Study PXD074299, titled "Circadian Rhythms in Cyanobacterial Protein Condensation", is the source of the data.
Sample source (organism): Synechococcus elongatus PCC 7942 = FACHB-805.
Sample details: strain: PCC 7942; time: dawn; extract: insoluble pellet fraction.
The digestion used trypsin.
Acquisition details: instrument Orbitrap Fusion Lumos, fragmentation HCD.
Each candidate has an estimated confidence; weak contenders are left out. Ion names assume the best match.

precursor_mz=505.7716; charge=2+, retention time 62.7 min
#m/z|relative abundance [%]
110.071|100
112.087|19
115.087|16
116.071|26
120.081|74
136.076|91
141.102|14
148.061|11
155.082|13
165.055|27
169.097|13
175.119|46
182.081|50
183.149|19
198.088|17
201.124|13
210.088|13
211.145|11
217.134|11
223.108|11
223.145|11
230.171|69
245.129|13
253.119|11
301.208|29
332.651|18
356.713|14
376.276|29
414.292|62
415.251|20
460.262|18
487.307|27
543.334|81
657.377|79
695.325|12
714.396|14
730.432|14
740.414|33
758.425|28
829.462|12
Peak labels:
| m/z | ion |
|---|---|
| 182.081 | y1 |
| 253.119 | y2 |
| 301.208 | b1 |
| 414.292 | b2 |
| 543.334 | b3 |
| 657.377 | b4 |
| 758.425 | b5 |
| 829.462 | b6 |
| 740.414 | b5-18 |
| 730.432 | a5 |
| 136.076 | imm Y |
| 230.171 | cleaved tag |
Candidate sequences: {"[TMT6plex]-AIENTAY": 0.99}
Chemical formula: C42[13C]4H72N9[15N]O15 | Calculated monoisotopic mass: 1009.5283 Da | Intensity explained: 47% | Bond coverage: 6 of 6 | Species: Synechococcus elongatus | Residues whose order the peaks leave open: none